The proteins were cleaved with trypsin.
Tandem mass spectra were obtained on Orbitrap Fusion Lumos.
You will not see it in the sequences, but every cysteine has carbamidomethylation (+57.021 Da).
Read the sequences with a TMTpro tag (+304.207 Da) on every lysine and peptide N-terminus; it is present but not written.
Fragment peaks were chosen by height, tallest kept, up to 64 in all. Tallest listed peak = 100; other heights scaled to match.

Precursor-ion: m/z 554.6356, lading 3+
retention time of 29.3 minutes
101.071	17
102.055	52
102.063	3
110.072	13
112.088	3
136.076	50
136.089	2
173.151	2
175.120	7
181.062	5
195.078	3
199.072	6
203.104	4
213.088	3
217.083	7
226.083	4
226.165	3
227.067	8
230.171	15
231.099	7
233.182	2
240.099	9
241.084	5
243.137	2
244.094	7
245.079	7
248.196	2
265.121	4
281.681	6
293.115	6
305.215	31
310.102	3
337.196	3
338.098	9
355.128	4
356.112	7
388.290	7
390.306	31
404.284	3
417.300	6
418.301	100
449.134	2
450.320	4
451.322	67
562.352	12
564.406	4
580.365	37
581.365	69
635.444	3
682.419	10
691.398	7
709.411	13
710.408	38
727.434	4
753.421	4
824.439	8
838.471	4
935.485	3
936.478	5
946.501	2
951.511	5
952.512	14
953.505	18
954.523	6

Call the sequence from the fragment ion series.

The precursor at m/z 554.6356 with charge 3+ has a neutral mass of 1660.885 Da.

Here is the y series, read from the C-terminus and starting from water plus a proton (19.018):
y1 451.322: +432.304 = K(+304.21)
y2 580.365: +129.043 = E
y3 709.411: +129.046 = E
y4 824.439: +115.028 = D
The whole peptide (MH+) lies 837.45 above the last y ion, matching an unread stretch

From a start of one proton (1.007), the b ions read from the N-terminal end:
b1 418.301: +417.294 = L/I with the terminal +304.21
b2 581.365: +163.064 = Y
b3 710.408: +129.043 = E
b4 838.471: +128.063 = Q
b5 953.505: +115.034 = D
Going from the last b ion to the whole peptide (MH+ minus water): 690.38 = an unread stretch

The peptide in the match is IYEQDEEK, at 1660.881 Da by calculation. The steps do not tell L from I, so the letters chosen there are not shown by the ladders.

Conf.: 0.99
Annotated peaks:
418.30: b1
581.37: b2
451.32: y1
102.06: Imm-E
136.08: Imm-Y
710.41: b3
580.37: y2
390.31: a1
305.22: intact tag
953.51: b5
101.07: Imm-Q
709.41: y3
562.35: y2-H2O
682.42: a3
824.44: y4
227.07: DE-H2O internal
244.09: QD internal
245.08: DE internal
691.40: y3-H2O
217.08: DE-CO internal
293.12: YE internal
281.68: y2-H2O++
936.48: b5-NH3
838.47: b4
265.12: YE-CO internal
935.49: b5-H2O
226.17: y1++